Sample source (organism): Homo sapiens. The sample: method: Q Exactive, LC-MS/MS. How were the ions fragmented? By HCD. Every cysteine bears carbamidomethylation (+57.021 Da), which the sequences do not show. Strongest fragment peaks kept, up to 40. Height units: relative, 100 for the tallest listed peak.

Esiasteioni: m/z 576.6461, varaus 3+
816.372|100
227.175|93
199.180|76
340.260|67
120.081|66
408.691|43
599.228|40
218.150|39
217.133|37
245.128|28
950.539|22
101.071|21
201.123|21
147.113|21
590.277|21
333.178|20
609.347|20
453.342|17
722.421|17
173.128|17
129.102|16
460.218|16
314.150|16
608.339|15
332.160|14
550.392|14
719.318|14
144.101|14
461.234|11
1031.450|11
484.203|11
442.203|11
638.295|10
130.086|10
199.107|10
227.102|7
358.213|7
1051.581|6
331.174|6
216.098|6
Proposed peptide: ILLLPFSQPEEQDAK [high]
Elemental formula: C79H126N18O25
Calculated mass: 1726.9142 Da
Explained intensity: 87%
Protein's organism: Homo sapiens
Observed mass: 1726.916 Da
Stretches of unproven order: S7-Q8
Peak annotations:
* 816.372 = y7+
* 227.175 = b2+
* 199.180 = a2+
* 340.260 = b3+
* 120.081 = immonium F
* 408.691 = y7++
* 599.228 = PEEQD internal
* 218.150 = y2+
* 217.133 = PF-CO internal
* 245.128 = PF internal
* 101.071 = immonium Q
* 201.123 = y2-NH3+
* 147.113 = y1+
* 590.277 = y5+
* 333.178 = y3+
* 453.342 = b4+
* 129.102 = y1-H2O+
* 460.218 = PFSQ internal
* 314.150 = PFS-H2O internal
* 332.160 = PFS internal
* 550.392 = b5+
* 719.318 = y6+
* 461.234 = y4+
* 1031.450 = y9+
* 484.203 = QPEE internal
* 638.295 = y11++
* 130.086 = y1-NH3+
* 199.107 = PE-CO internal
* 227.102 = PE internal
* 358.213 = LPF internal
* 216.098 = SQ internal